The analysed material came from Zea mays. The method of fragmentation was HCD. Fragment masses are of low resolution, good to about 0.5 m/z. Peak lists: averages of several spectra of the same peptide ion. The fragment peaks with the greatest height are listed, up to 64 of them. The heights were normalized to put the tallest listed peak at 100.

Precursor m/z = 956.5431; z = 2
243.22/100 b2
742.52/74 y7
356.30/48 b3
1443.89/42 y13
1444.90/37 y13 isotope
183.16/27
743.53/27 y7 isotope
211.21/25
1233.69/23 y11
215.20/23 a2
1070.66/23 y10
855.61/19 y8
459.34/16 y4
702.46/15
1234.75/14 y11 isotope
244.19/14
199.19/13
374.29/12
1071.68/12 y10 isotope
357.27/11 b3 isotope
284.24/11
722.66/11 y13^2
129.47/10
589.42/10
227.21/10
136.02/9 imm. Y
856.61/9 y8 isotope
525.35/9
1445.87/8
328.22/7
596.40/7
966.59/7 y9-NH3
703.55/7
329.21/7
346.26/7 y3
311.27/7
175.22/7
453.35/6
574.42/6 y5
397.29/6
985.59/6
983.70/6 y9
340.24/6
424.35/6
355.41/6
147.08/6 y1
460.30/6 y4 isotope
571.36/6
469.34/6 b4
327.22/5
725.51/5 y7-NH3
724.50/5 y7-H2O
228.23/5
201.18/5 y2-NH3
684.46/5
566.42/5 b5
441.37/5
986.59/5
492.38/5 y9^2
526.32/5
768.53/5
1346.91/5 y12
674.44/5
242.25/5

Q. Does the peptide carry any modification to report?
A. Nope.

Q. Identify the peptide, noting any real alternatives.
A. LEILPIYSQLPADLQAK
Confidence: secure, 99%

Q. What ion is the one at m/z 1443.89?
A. The peak at m/z 1443.89 belongs to y13, i.e. the last 13 residues (PIYSQLPADLQAK), charge 1+.